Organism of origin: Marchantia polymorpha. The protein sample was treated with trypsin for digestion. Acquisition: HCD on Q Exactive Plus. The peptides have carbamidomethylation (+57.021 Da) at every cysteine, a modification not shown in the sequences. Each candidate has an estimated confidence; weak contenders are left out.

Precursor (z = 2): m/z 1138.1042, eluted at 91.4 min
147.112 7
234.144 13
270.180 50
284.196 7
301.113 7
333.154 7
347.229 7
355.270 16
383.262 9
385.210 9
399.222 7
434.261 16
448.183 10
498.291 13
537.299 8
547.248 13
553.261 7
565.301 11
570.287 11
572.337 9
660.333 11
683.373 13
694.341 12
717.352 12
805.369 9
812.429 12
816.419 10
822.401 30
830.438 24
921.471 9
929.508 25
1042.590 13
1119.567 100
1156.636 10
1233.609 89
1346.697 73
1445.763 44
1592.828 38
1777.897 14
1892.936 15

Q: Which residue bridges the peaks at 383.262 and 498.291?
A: The separation is 115.029, consistent with aspartate (D) at residue mass 115.027.

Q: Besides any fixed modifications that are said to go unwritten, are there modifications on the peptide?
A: No, none.

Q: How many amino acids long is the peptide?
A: It contains 21 residues.

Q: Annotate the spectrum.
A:
- 147.112: y1
- 234.144: y2
- 347.229: y3
- 434.261: y4
- 565.301: y5
- 694.341: y6
- 822.401: y7
- 921.471: y8
- 1119.567: y10
- 1233.609: y11
- 1346.697: y12
- 1445.763: y13
- 1592.828: y14
- 1777.897: y16
- 1892.936: y17
- 270.180: b3
- 383.262: b4
- 498.291: b5
- 683.373: b7
- 830.438: b8
- 929.508: b9
- 1042.590: b10
- 1156.636: b11
- 805.369: y7-NH3
- 537.299: b6-H2O
- 812.429: b8-H2O
- 355.270: a4
- 284.196: int(GLI)
- 301.113: int(DGQ)
- 333.154: int(GQF)
- 399.222: int(GLID)
- 448.183: int(DGQF)

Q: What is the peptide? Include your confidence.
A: VGLIDGQFVINPTVQEMSLSK - almost certain, 99%

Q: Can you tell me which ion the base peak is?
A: The signal at m/z 1119.567 corresponds to y10, namely the last 10 residues (PTVQEMSLSK), charge 1+.

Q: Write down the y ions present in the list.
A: y1, y2, y3, y4, y5, y6, y7, y8, y10, y11, y12, y13, y14, y16 and y17.

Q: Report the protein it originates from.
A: Endopeptidase Clp (AXG93_1793s1010, A0A176WHW8), residues 669 to 689; number of other genes with the same peptide: 1.

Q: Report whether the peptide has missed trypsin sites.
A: Count: 0.